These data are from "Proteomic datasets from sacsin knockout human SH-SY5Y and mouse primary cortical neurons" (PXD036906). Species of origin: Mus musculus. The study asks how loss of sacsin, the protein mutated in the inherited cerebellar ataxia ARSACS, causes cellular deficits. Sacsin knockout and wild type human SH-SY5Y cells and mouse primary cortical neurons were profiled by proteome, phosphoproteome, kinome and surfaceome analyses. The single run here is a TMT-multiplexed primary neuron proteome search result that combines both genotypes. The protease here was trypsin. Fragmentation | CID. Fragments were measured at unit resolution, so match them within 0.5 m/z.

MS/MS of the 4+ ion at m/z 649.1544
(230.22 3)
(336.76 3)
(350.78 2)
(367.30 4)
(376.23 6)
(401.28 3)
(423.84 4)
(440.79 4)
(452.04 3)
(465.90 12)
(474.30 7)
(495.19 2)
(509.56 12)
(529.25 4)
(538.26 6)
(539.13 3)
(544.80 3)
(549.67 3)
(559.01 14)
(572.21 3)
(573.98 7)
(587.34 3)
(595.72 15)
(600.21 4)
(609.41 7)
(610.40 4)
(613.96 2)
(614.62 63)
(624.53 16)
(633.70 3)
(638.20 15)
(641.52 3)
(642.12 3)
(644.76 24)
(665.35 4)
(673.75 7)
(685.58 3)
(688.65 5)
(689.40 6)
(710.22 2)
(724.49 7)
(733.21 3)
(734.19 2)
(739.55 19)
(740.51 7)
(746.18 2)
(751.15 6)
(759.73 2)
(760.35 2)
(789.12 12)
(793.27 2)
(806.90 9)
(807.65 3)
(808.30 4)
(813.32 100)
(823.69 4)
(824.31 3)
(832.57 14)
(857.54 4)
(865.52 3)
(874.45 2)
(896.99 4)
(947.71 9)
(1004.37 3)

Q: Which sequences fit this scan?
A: (tmt)-K(tmt)ITESVTETAQTIK(tmt)K(tmt) (99%)

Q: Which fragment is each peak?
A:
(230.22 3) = ?
(336.76 3) = ?
(350.78 2) = ?
(367.30 4) = ?
(376.23 6) = y_1
(401.28 3) = ?
(423.84 4) = ?
(440.79 4) = ?
(452.04 3) = ?
(465.90 12) = b_4++
(474.30 7) = ?
(495.19 2) = ?
(509.56 12) = b_5++
(529.25 4) = ?
(538.26 6) = ?
(539.13 3) = ?
(544.80 3) = ?
(549.67 3) = ?
(559.01 14) = b_6++
(572.21 3) = ?
(573.98 7) = ?
(587.34 3) = b_1
(595.72 15) = ?
(600.21 4) = ?
(609.41 7) = b_7++
(610.40 4) = ?
(613.96 2) = ?
(614.62 63) = ?
(624.53 16) = y_7++
(633.70 3) = ?
(638.20 15) = ?
(641.52 3) = ?
(642.12 3) = ?
(644.76 24) = parent-H2O++++
(665.35 4) = ?
(673.75 7) = ?
(685.58 3) = ?
(688.65 5) = ?
(689.40 6) = ?
(710.22 2) = ?
(724.49 7) = b_9++
(733.21 3) = ?
(734.19 2) = ?
(739.55 19) = y_9++
(740.51 7) = ?
(746.18 2) = ?
(751.15 6) = ?
(759.73 2) = ?
(760.35 2) = ?
(789.12 12) = y_10++
(793.27 2) = ?
(806.90 9) = ?
(807.65 3) = ?
(808.30 4) = ?
(813.32 100) = ?
(823.69 4) = ?
(824.31 3) = ?
(832.57 14) = y_11++
(857.54 4) = ?
(865.52 3) = ?
(874.45 2) = ?
(896.99 4) = y_12++
(947.71 9) = y_4 or y_13++
(1004.37 3) = ?

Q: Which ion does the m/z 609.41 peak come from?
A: m/z 609.41 represents b_7++, namely the first 7 residues (KITESVT), charge 2+.

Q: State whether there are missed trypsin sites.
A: Number missed: 2, directly after K1 and K14.

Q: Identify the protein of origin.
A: Synapse-associated protein 1 (Syap1, Q9D5V6), residues 85 to 99.

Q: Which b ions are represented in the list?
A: b1, b4, b5, b6, b7 and b9.